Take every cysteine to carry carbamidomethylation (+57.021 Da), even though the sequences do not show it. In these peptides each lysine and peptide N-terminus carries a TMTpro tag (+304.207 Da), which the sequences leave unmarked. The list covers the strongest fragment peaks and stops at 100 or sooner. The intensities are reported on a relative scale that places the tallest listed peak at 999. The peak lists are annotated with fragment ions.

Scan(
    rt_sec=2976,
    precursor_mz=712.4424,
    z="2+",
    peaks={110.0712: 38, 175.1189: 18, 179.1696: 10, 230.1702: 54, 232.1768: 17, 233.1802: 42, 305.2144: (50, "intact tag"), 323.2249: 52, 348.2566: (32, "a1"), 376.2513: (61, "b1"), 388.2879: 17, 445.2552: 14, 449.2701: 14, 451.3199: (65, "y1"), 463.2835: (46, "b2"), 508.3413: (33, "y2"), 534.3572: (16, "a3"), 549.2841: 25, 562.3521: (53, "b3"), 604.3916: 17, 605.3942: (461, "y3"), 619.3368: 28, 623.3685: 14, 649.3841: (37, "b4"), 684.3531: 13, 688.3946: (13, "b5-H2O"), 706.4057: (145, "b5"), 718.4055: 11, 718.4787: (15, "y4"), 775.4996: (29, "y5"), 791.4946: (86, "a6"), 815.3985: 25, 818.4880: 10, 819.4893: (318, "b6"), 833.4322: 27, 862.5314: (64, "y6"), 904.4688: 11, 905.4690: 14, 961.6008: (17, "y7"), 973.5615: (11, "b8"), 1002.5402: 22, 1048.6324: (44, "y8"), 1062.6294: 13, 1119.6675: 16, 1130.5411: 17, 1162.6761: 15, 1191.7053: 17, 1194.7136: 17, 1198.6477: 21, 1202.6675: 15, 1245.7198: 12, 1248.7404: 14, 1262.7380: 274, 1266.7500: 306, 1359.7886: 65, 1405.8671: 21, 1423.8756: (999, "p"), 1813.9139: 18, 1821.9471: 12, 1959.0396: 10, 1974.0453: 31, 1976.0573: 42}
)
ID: ASVSGIPGK
Estimated confidence: confident
Elemental formula: C51[13C]14H112N12[15N]4O18
Theoretical neutral mass: 1422.8692 Da
Error: +0.8 ppm
Explained intensity: 64%
Bond coverage: 8 of 8
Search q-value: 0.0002
Precursor neutral mass: 1422.870 Da
Residues the ladder does not order: none
Probable co-eluting peptide: EANVDAVDTVGCTALHR, charge 3, m/z 711.36; its peaks: 175.12 (y1); 619.34 (b3); 718.41 (b4); 833.43 (b5); 904.47 (b6)

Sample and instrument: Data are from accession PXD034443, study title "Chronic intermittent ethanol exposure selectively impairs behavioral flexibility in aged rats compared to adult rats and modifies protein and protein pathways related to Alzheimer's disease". The sample derives from Rattus norvegicus. Experimental condition: material: hippocampus; time: aged (70 weeks old at start); tmt mix: ethanol gavage and water gavage rats; fraction: 11. Enzyme: trypsin. The mass spectrometer was Q Exactive HF.